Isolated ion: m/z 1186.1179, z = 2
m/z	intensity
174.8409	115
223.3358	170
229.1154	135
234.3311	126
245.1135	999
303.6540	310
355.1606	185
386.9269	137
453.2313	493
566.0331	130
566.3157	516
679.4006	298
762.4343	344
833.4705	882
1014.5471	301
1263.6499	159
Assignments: {"245.11": "y2+ +PE", "453.23": "b4+", "566.32": "b5+ +I", "679.40": "b6+ +L", "1014.55": "b9+ +TAY", "355.16": "y3-H2O+", "762.43": "b7-H2O+", "833.47": "b8-H2O+", "229.12": "VE internal"}
Candidate peptides:
#1 Q[Ammonia-loss]IVEILTAYASAVGIGTTQVQPE: 35%
Measured neutral mass: 2370.221 Da

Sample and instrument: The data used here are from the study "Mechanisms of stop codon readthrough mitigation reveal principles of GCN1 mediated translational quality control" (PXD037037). The study covers Caenorhabditis elegans and Homo sapiens. Proteins were cut into peptides with trypsin. Acquisition details: instrument Q Exactive HF, fragmentation HCD.